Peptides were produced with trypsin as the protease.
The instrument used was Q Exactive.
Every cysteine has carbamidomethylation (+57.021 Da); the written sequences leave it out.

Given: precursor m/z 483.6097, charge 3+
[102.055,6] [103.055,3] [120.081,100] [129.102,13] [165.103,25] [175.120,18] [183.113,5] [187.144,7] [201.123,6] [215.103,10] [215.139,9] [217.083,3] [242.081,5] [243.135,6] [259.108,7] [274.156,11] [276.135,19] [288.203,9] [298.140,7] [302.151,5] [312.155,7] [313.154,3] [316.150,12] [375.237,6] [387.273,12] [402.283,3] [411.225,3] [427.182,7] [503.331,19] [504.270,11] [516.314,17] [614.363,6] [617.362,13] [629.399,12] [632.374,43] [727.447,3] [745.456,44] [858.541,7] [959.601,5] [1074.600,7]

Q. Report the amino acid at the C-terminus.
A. That is lysine (K).

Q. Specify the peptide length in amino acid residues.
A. It contains 12 residues.

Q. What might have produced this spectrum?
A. FQVDTIIETVRK
Conf.: 0.99
Alternatives: nothing close

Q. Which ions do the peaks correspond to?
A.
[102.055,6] [immonium E] [103.055,3] [?] [120.081,100] [immonium F] [129.102,13] [y1-18] [165.103,25] [?] [175.120,18] [?] [183.113,5] [internal-TV-18] [187.144,7] [internal-TI-28] [201.123,6] [internal-TV] [215.103,10] [internal-VD] [215.139,9] [internal-TI] [217.083,3] [internal-DT] [242.081,5] [?] [243.135,6] [internal-IE] [259.108,7] [b2-17] [274.156,11] [?] [276.135,19] [b2] [288.203,9] [?] [298.140,7] [internal-VDT-18] [302.151,5] [?] [312.155,7] [?] [313.154,3] [?] [316.150,12] [internal-VDT] [375.237,6] [?] [387.273,12] [?] [402.283,3] [y3] [411.225,3] [?] [427.182,7] [?] [503.331,19] [y4] [504.270,11] [?] [516.314,17] [?] [614.363,6] [y5-18] [617.362,13] [?] [629.399,12] [?] [632.374,43] [y5] [727.447,3] [y6-18] [745.456,44] [y6] [858.541,7] [y7] [959.601,5] [?] [1074.600,7] [?]

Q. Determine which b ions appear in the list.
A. b2.

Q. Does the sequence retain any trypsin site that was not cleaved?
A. Yes, 1: after R11.